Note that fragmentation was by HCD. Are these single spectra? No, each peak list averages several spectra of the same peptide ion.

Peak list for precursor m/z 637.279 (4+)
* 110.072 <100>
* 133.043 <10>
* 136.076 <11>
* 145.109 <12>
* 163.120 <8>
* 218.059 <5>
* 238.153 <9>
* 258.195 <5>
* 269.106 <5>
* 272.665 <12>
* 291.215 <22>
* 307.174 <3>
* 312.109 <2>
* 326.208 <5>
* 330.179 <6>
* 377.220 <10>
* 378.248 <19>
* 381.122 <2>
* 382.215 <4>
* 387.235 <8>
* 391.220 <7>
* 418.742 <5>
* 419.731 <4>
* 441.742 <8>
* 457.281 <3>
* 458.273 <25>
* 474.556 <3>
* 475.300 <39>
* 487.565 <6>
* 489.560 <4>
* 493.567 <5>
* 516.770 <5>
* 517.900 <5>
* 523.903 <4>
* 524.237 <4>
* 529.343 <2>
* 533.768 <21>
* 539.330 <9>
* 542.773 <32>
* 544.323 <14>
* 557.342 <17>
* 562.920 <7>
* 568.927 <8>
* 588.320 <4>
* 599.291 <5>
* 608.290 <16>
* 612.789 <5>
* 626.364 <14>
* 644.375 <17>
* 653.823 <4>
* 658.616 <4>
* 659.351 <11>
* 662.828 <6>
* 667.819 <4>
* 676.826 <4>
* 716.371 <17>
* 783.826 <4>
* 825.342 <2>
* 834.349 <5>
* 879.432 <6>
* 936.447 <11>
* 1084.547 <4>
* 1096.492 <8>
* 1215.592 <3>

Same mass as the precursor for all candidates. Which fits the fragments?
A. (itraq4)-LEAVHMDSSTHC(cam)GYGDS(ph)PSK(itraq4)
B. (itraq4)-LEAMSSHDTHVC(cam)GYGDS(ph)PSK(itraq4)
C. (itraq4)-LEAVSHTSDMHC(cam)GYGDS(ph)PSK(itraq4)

Choice C, (itraq4)-LEAVSHTSDMHC(cam)GYGDS(ph)PSK(itraq4).

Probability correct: 0.99
Peak assignments: 110.072 = imm. H, 133.043 = imm. C(cam), 136.076 = imm. Y, 145.109 = tag ion, 218.059 = internal-C(cam)G, 238.153 = y(3)++, 258.195 = b(1), 269.106 = internal-MH, 272.665 = y(4)-H3PO4++, 291.215 = y(1), 330.179 = y(5)-H3PO4++, 378.248 = y(2), 381.122 = internal-C(cam)GY, 382.215 = b(6)-H2O++, 387.235 = b(2), 391.220 = b(6)++, 441.742 = b(7)++, 458.273 = b(3), 475.300 = y(3), 523.903 = b(13)+++, 524.237 = b(13)+++ iso1, 529.343 = a(4), 533.768 = b(9)-H2O++, 539.330 = b(4)-H2O, 542.773 = b(9)++, 544.323 = y(4)-H3PO4, 557.342 = b(4), 599.291 = b(10)-H2O++, 608.290 = b(10)++, 612.789 = precursor-H3PO4++++, 626.364 = b(5)-H2O, 644.375 = b(5), 659.351 = y(5)-H3PO4, 667.819 = b(11)-H2O++, 676.826 = b(11)++, 716.371 = y(6)-H3PO4, 783.826 = y(13)-H3PO4++, 834.349 = y(14)-H3PO4++, 879.432 = y(7)-H3PO4, 936.447 = y(8)-H3PO4, 1084.547 = b(9), 1096.492 = y(9)-H3PO4, 1215.592 = b(10)